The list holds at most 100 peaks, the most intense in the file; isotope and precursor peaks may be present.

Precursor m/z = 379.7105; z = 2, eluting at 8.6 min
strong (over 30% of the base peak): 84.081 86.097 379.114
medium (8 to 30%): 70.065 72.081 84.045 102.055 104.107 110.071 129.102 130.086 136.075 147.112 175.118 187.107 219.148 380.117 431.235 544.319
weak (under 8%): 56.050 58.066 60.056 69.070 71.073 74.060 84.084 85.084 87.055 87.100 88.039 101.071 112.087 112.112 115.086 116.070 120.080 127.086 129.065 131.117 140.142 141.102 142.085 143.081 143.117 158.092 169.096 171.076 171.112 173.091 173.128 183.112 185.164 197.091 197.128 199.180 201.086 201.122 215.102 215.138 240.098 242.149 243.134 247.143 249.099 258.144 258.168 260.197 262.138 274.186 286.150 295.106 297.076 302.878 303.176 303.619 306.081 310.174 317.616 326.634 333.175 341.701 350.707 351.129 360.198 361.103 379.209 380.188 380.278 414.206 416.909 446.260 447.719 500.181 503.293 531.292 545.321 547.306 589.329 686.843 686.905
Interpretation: (+26.02)-TSLAGAGR
Assignment confidence: medium
Ions assigned:
74.06 → immonium T
86.10 → immonium L/I
87.10 → immonium L/I iso1
112.09 → immonium R-NH3
158.09 → y1-NH3
175.12 → y1
187.11 → a2
197.09 → b2-H2O
215.10 → b2
242.15 → LAG internal
286.15 → y3-NH3
303.18 → y3
310.17 → b3-H2O
360.20 → y4
414.21 → y5-NH3
431.24 → y5
544.32 → y6
545.32 → y6 iso1

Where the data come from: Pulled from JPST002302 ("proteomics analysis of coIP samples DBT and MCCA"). The sample material stems from Mus musculus. Conditions of this sample: genotype: wild type; treatment: anti-MCCA antibody pull-down. Digest: trypsin. Mass spectrometer: Q Exactive. Fragmentation method: HCD.